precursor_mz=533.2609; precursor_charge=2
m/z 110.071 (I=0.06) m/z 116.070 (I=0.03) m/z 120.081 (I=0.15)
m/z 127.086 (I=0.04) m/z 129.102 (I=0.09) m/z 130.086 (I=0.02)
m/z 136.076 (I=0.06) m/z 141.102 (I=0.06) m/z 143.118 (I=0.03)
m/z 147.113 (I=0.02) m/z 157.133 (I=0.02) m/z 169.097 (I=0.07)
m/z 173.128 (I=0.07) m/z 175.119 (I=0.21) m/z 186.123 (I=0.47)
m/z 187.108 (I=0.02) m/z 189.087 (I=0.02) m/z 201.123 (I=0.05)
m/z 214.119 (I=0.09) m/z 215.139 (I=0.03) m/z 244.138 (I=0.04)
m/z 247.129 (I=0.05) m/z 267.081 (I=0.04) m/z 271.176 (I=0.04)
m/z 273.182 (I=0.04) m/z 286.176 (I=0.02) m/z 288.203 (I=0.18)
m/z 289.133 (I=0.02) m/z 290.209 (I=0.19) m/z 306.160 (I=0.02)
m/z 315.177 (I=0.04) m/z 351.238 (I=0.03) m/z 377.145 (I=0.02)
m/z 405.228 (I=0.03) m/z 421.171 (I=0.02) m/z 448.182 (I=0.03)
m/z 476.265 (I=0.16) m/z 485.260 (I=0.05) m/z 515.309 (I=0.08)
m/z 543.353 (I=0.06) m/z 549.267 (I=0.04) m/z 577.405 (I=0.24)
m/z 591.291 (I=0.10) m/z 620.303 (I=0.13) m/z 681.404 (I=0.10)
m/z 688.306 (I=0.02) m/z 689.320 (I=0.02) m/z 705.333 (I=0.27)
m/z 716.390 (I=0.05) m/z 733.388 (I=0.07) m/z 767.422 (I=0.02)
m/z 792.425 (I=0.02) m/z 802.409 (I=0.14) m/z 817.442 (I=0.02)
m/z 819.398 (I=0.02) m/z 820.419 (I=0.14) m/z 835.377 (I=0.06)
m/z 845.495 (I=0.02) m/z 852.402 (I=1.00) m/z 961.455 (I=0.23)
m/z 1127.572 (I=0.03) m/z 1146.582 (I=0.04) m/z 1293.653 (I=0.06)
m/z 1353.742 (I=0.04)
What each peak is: immonium F at 120.081, y1 at 175.119, a2 at 186.123, b2 at 214.119, y2-NH3 at 289.133, y2 at 306.160, int. FND at 377.145, y3 at 405.228, int. FNDA at 448.182, y4 at 476.265, y5 at 591.291, y6-NH3 at 688.306, y6 at 705.333, y7-NH3 at 835.377, y7 at 852.402
Proposed peptides: {"NVFNDAVMR": "very high, 99%"}
PTMs: none | Molecular formula: C45H72N14O14S | Mass error: -0.1 ppm | Share of listed intensity explained: 47% | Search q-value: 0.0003

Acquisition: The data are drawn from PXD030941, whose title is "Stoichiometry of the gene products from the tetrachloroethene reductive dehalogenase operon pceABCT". The protease here was trypsin. Acquisition instrument: Orbitrap Exploris 480.